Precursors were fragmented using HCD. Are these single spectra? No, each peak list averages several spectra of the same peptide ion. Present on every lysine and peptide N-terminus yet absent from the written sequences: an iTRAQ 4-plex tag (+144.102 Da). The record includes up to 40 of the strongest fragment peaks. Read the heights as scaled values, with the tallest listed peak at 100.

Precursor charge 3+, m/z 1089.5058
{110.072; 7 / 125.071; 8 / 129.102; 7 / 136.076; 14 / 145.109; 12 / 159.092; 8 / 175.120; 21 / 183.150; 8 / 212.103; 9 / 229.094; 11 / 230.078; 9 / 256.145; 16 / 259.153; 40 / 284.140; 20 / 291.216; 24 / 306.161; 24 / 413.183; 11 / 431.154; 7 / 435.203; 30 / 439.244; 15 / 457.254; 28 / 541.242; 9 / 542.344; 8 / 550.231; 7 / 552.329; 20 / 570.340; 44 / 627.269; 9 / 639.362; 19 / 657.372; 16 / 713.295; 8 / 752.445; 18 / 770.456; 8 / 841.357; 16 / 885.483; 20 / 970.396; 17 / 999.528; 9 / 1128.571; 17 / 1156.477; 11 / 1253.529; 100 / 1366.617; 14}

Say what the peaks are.
- 175.120: y1
- 306.161: y2
- 435.203: y3
- 550.231: y4
- 713.295: y5
- 841.357: y6
- 970.396: y7
- 1156.477: y8
- 1253.529: y9
- 627.269: y9++
- 1366.617: y10
- 259.153: b1
- 457.254: b3
- 570.340: b4
- 657.372: b5
- 770.456: b6
- 885.483: b7
- 999.528: b8
- 1128.571: b9
- 439.244: b3-H2O
- 552.329: b4-H2O
- 639.362: b5-H2O
- 752.445: b6-H2O
- 542.344: a4
- 229.094: internal NN
- 230.078: internal DN
- 256.145: internal PW-CO
- 284.140: internal PW
- 413.183: internal PWE
- 431.154: internal SNND
- 541.242: internal PWEQ
- 136.076: Y immonium
- 159.092: W immonium
- 145.109: intact tag

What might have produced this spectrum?
1) NPTLSLDNESNNDASALLPWEQYDEMR [very strong, 99%]

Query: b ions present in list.
b1, b3, b4, b5, b6, b7, b8 and b9.

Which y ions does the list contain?
y1, y2, y3, y4, y5, y6, y7, y8, y9 and y10.

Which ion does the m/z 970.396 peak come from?
m/z 970.396 is identified as y7, representing the last 7 residues (EQYDEMR), charge 1+.